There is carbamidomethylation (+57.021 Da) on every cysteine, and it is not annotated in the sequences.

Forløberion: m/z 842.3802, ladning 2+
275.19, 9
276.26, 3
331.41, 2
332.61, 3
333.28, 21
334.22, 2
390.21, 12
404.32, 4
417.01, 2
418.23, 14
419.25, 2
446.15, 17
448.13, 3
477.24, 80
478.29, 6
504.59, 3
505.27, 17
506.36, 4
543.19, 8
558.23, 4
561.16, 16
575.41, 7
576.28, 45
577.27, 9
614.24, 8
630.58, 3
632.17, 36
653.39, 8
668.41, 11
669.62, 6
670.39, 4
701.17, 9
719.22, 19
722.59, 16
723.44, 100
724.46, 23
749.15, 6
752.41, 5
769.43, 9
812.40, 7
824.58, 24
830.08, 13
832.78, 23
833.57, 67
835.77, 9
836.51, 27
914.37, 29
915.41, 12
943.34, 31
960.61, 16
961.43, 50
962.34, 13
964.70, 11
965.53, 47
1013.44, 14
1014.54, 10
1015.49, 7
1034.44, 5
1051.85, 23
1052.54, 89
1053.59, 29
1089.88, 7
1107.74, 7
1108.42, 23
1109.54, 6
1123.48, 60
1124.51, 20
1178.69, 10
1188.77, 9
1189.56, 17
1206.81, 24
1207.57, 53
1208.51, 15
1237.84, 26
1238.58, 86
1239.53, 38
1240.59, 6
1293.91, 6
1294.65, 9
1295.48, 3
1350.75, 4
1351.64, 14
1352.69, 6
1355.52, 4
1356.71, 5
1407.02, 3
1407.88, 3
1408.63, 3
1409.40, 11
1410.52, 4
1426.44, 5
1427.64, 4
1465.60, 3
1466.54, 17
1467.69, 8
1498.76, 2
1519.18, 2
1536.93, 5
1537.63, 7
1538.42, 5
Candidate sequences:
  GCDIDASEIFVSDGAK (99%)
Error: +0.0 ppm
Intensity explained: 70%
Cleavages seen: 13 of 15
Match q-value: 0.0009
Neutral mass: 1682.746 Da
Order not fixed by the main ion series: G1-D3
Peak identities:
275.19,y3+
390.21,y4+
477.24,y5+
576.28,y6+
723.44,y7+
836.51,y8+
965.53,y9+
1052.54,y10+
1123.48,y11+
1238.58,y12+
1351.64,y13+
446.15,b4+
561.16,b5+
632.17,b6+
719.22,b7+
961.43,b9+
1108.42,b10+
1207.57,b11+
1294.65,b12+
1466.54,b14+
1537.63,b15+
558.23,y6-H2O+
1034.44,y10-H2O+
543.19,b5-H2O+
614.24,b6-H2O+
701.17,b7-H2O+
943.34,b9-H2O+
1189.56,b11-H2O+
418.23,a4+
833.57,prec-H2O++
478.29,y5+ 13C
577.27,y6+ 13C
724.46,y7+ 13C
962.34,b9+ 13C
1053.59,y10+ 13C
1109.54,b10+ 13C
1124.51,y11+ 13C
1208.51,b11+ 13C
1239.53,y12+ 13C
1295.48,b12+ 13C
1352.69,y13+ 13C
1467.69,b14+ 13C

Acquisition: The study's record names Synechococcus sp. and Picosynechococcus sp. PCC 7002. APEX2 proximity labelling was used to map the thylakoid lumen proteome of the cyanobacterium Synechococcus sp. PCC 7002. Biotinylated proteins from cells expressing lumen-targeted PsbU-APEX2 were compared with those from cells expressing cytoplasmic GFP-APEX2 (two independent samples each) by label-free proteomics. Experimental condition: strain: PCC 7002; material: cells; medium: A+ medium, 37 °C, continuous light; treatment: biotin-phenol 2.5 mM 30 min then H2O2 10 mM 1 min (APEX2 labelling); extract: streptavidin enrichment of biotinylated proteins, on-bead trypsin digest. The sample was digested using trypsin. MS instrument: Q Exactive HF-X. Low-resolution MS/MS; allow 0.5 m/z on fragment masses.